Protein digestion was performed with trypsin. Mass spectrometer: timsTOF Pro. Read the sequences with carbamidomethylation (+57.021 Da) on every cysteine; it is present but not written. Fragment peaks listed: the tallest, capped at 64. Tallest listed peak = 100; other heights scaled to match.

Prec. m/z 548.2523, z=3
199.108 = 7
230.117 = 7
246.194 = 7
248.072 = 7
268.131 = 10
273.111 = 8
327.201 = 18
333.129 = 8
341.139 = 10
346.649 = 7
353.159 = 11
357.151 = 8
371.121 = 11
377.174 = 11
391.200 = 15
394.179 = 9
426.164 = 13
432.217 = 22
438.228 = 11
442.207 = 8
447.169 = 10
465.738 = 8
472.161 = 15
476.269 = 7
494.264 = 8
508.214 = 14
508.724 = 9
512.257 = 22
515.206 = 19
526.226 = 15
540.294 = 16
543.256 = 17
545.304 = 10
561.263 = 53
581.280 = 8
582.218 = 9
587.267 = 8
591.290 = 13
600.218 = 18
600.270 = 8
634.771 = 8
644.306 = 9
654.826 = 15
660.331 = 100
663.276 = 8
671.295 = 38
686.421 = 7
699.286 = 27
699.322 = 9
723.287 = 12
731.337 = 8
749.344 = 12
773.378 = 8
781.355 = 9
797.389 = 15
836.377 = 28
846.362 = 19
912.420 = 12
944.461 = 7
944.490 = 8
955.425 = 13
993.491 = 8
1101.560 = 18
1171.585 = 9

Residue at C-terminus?
R = arginine.

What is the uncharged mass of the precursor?
1641.735 Da, calculated as (m/z − 1.00728) × 3.

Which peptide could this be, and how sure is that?
SCSHAGVFHVEGEAR [very high]

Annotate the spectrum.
{"432.217": "y4", "561.263": "y5", "660.331": "y6", "797.389": "y7", "944.461": "y8", "1171.585": "y11", "654.826": "y12++", "248.072": "b2", "472.161": "b4", "600.218": "b6", "699.286": "b7", "846.362": "b8", "634.771": "b12++", "543.256": "y5-H2O", "341.139": "b7-H2O++", "671.295": "a7", "353.159": "int SHAG"}

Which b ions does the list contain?
b2, b4, b6, b7, b8 and b12.

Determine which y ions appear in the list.
y4, y5, y6, y7, y8, y11 and y12.

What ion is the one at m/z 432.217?
Ion y4 is the peak at m/z 432.217: the last 4 residues (GEAR), charge 1+.

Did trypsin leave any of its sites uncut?
There are none.